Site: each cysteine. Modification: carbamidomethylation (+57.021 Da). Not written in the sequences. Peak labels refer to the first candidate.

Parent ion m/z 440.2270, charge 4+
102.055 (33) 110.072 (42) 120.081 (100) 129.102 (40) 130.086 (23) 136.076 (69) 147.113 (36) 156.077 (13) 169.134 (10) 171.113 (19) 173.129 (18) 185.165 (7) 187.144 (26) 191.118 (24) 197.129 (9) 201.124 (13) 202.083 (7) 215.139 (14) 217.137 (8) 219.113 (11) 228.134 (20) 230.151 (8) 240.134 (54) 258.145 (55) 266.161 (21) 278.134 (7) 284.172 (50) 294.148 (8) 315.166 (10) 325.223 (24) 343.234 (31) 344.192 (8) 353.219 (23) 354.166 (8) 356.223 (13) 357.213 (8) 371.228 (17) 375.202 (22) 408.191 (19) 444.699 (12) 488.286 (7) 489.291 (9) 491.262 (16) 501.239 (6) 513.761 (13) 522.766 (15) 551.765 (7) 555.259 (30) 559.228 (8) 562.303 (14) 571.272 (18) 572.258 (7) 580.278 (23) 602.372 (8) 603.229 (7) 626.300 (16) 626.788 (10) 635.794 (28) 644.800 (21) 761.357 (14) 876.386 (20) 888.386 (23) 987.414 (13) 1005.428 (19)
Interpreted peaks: 120.081 -> immonium F | 258.145 -> b3 | 240.134 -> b3-H2O | 284.172 -> y2 | 110.072 -> immonium H | 129.102 -> y1-H2O | 147.113 -> y1 | 102.055 -> immonium E | 343.234 -> a4 | 635.794 -> y10-H2O^2 | 580.278 -> y9^2 | 353.219 -> b4-H2O | 130.086 -> y1-NH3 | 644.800 -> y10^2 | 266.161 -> y2-H2O | 171.113 -> b2 | 571.272 -> y9-H2O^2 | 173.129 -> SL-CO internal | 371.228 -> b4 | 522.766 -> y8^2 | 201.124 -> SL internal | 513.761 -> y8-H2O^2 | 230.151 -> a3 | 357.213 -> GSLV internal
Shortlist:
1) LGSLVEN[+0.9840]NERVFDHK - 0.95
Stretches of unproven order: L1-G2, N8-D13

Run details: The sample derives from Homo sapiens. Experimental condition: material: colorectal tissue, microdissected cells (FFPE); clinical group: adenoma. The digesting enzyme was trypsin. Fragmentation mode: HCD.